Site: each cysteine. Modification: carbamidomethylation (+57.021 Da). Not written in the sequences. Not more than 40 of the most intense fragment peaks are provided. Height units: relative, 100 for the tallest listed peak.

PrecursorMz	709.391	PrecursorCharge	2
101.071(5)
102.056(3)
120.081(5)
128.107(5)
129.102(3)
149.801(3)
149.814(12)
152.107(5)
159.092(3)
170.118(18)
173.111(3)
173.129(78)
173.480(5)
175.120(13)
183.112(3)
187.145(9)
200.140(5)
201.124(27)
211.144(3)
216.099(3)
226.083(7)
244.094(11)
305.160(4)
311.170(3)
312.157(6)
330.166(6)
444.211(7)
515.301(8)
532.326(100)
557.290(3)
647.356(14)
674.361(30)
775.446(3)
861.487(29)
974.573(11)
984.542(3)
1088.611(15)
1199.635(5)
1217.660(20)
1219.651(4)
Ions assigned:
175.12  y1 +R
532.33  y4 +PLF
647.36  y5 +D
861.49  y6 +K(hib)
974.57  y7 +I
1088.61  y8 +N
1217.66  y9 +E
201.12  b2 +TV
330.17  b3 +E
444.21  b4 +N
557.29  b5 +I
305.16  y2-NH3
515.30  y4-NH3
183.11  b2-H2O
312.16  b3-H2O
173.13  a2
211.14  internal-PL
216.10  internal-EN-CO
226.08  internal-EN-H2O
244.09  internal-EN
102.06  Imm-E
120.08  Imm-F
Proposed sequence: TVENIK(hib)DPLFR (confidence 90%)
Modified residues: hydroxyisobutyrylation on K6; Monoisotopic mass: 1416.7613 Da; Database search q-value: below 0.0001

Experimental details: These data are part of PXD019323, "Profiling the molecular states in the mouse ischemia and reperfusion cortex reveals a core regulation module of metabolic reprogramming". Sample source (organism): Mus musculus. Protease: trypsin. Fragmentation: HCD; instrument: Q Exactive Plus.